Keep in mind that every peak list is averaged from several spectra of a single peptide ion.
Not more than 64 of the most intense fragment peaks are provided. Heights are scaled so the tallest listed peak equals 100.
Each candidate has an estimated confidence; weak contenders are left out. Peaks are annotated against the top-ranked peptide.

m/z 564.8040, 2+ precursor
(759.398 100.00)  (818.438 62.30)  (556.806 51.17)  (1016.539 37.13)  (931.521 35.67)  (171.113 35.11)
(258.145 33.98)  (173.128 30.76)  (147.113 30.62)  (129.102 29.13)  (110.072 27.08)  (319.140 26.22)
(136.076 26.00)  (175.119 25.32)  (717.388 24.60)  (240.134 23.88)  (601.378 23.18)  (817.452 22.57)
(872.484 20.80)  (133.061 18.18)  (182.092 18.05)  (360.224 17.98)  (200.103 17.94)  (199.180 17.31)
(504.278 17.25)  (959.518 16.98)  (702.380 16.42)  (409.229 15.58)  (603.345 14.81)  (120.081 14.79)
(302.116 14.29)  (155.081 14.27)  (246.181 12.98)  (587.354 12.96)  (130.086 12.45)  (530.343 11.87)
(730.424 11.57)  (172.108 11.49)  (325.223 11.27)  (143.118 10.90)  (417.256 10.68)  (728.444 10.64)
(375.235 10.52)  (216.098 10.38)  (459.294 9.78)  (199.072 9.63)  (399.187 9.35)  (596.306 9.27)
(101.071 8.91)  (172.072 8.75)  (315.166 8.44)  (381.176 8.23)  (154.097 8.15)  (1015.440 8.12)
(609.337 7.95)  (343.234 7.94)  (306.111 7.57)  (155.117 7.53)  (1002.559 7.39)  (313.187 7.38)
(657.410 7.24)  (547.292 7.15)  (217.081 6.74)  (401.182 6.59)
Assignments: 175.119 [y1], 417.256 [y3], 530.343 [y4], 601.378 [y5], 730.424 [y6], 817.452 [y7], 409.229 [y7(2+)], 199.072 [b2], 399.187 [b4], 381.176 [b4-18]
Putative IDs: {"Q[-17.0265]SISEAINKR": "90%"}
Theoretical neutral mass: 1127.5935 Da; Explained intensity: 13%; Cleavages seen: 7 of 9; Organism: Escherichia coli; Stretches of unproven order: Q1-S2, N8-K9

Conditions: Origin (species): Escherichia coli. The method of fragmentation was HCD.